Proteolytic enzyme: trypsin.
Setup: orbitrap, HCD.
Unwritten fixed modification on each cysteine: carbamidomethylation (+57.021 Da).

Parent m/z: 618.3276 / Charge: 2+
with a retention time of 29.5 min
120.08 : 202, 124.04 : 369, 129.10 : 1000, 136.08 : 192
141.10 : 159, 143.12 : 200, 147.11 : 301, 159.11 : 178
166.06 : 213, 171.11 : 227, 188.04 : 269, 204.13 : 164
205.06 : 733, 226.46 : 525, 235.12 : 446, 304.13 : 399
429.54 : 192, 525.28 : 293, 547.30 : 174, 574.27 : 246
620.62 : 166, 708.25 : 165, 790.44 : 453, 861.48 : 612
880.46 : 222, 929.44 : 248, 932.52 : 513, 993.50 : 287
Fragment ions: y1 at 147.11, y7 at 790.44, y8 at 861.48, y9 at 932.52, b2 at 205.06, b3 at 304.13, y1-H2O at 129.10, imm. Y at 136.08
Best hit: GM(+15.99)VAAGPVNYLK (90%)
Modifications: oxidation on M2 | Formula: C55H90N14O16S | Monoisotopic mass: 1234.6380 Da | Cleavages seen: 5 of 11 | Neutral mass: 1234.641 Da | Order not shown by the fragments: G1-M2, G6-L11